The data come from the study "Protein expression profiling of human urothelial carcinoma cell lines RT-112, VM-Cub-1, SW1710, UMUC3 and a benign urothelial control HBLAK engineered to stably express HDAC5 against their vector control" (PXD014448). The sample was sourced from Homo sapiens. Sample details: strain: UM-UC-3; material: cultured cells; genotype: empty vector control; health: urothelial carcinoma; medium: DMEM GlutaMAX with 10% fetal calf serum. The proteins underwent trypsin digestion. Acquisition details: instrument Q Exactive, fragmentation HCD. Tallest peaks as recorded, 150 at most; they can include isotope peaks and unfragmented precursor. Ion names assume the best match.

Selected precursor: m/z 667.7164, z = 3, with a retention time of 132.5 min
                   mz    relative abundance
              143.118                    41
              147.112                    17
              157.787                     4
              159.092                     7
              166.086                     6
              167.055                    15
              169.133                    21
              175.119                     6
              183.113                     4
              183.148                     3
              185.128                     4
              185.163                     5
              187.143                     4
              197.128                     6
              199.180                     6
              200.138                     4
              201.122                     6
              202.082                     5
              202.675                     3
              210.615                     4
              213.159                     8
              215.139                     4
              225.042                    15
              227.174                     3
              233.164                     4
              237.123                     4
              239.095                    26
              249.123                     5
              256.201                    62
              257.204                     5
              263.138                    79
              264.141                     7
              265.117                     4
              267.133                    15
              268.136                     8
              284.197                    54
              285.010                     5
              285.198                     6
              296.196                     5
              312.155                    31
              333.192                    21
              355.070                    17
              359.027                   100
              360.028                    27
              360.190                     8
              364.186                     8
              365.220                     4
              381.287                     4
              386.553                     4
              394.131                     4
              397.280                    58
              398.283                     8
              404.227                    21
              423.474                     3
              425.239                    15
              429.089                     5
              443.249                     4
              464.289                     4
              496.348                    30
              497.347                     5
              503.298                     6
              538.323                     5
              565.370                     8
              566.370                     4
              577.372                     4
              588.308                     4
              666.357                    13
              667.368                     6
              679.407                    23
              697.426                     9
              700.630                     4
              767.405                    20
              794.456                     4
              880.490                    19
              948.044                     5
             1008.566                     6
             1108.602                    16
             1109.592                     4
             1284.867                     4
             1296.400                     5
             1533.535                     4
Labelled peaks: a1 = 143.118, y1 = 147.112, immonium W = 159.092, int PV-CO = 169.133, int IV-CO = 185.163, int LT-CO = 187.143, int PV = 197.128, int LI-CO = 199.180, int SN = 202.082, int IV = 213.159, int LT = 215.139, int LI = 227.174, int TY-CO = 237.123, a2 = 256.201, a2 isotope = 257.204, int YV = 263.138, int YV isotope = 264.141, int TY = 265.117, b2 = 284.197, b2 isotope = 285.198, int PVD = 312.155, y2 = 333.192, int TYV = 364.186, b3 = 397.280, b3 isotope = 398.283, y3 = 404.227, int PVDI = 425.239, int DILT = 443.249, b4 = 496.348, b4 isotope = 497.347, y4 = 503.298, int PVDIL = 538.323, b5-H2O = 565.370, b5-H2O isotope = 566.370, b6-H2O = 679.407, b6 = 697.426, y6 = 767.405, y7 = 880.490, b9 = 1008.566, y9 = 1108.602
First choice: (+57.02)-LLIVSNPVDILTYVAWK
Est. probability: 75%
Other candidates: another sequence or form, probability 25%
Observed mass: 2000.127 Da